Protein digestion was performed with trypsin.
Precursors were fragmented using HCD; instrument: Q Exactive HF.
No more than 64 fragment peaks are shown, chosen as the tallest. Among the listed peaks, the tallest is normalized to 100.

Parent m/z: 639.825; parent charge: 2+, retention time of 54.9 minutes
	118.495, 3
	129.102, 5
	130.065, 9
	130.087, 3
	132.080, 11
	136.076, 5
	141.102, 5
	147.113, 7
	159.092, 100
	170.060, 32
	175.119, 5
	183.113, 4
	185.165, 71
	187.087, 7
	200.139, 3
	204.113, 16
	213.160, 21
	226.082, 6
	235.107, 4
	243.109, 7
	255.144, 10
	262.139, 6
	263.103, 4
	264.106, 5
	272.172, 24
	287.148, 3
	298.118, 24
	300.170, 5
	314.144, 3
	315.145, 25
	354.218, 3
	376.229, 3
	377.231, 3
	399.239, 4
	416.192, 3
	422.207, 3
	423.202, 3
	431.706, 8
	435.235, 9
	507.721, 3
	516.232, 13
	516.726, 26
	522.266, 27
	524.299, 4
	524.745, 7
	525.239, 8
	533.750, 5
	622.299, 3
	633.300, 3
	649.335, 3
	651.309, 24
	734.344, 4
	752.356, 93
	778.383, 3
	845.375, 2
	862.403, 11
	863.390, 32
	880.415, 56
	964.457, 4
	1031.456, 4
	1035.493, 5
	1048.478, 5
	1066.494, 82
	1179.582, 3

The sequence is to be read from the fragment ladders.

The 2+ precursor ion, m/z 639.825, has neutral mass 1277.635 Da.

From the C-terminus, the y series, with water plus one proton (19.018) as its origin:
y1 175.119: +156.101 = R
y2 272.172: +97.053 = P
y3 435.235: +163.063 = Y
y4 522.266: +87.031 = S
y5 651.309: +129.043 = E
y6 752.356: +101.047 = T
y7 880.415: +128.059 = Q
y8 1066.494: +186.079 = W
y9 1179.582: +113.088 = L/I
Remainder from the last y ion to MH+: 99.06 = V

b-ion series, N-terminus onward, starting at 1.007 (a proton):
b2 213.160: +212.153 = perhaps L/I + V (order unknown)
b3 399.239: +186.079 = W

The match is VIWQTESYPR (calculated mass 1277.640 Da). The mass differences alone cannot distinguish L from I.

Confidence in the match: 99%
Peak identities: 159.092 is Imm-W | 752.356 is y6 | 1066.494 is y8 | 185.165 is a2 | 880.415 is y7 | 863.390 is y7-NH3 | 522.266 is y4 | 315.145 is int. WQ | 651.309 is y5 | 272.172 is y2 | 213.160 is b2 | 862.403 is y7-H2O | 255.144 is y2-NH3 | 435.235 is y3 | 431.706 is y7-H2O²⁺ | 525.239 is y8-NH3²⁺ | 524.745 is y8-H2O²⁺ | 136.076 is Imm-Y | 175.119 is y1 | 300.170 is int. IW | 533.750 is y8²⁺ | 1048.478 is y8-H2O | 734.344 is y6-H2O | 399.239 is b3 | 416.192 is int. WQT | 1179.582 is y9 | 633.300 is y5-H2O | 287.148 is int. WQ-CO